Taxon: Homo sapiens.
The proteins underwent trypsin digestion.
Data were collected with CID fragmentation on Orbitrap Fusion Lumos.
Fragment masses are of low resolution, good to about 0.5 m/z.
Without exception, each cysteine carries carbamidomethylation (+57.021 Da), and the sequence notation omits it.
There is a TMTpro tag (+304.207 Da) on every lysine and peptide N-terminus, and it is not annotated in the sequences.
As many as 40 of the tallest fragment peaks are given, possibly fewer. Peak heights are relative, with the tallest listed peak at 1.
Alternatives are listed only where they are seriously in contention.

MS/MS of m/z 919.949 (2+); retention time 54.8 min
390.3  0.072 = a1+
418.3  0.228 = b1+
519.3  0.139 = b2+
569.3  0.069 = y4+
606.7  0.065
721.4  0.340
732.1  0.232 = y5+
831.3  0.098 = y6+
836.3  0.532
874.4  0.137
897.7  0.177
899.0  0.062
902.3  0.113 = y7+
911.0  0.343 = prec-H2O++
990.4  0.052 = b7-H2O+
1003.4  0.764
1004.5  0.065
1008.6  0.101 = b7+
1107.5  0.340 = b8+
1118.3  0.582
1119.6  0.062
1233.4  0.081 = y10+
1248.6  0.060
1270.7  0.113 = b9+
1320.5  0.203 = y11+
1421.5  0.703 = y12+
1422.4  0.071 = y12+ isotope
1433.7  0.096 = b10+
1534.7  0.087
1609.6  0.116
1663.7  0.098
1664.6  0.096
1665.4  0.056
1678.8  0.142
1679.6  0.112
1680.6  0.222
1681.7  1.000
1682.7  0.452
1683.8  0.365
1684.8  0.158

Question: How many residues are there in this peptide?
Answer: Length: 13 residues.

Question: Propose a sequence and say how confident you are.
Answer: LTSEDSAVYYCAR
How sure: highly likely, 90%
Runners-up: LTSDESAVYYCAR (less likely, 10%)
The order of two neighbouring residues is in doubt.

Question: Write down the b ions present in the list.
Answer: b1, b2, b7, b8, b9 and b10.

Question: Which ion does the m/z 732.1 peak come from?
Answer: Peak m/z 732.1 -> y5+: the last 5 residues (YYCAR), charge 1+.

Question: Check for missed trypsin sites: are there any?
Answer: None.

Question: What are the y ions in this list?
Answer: y4, y5, y6, y7, y10, y11 and y12.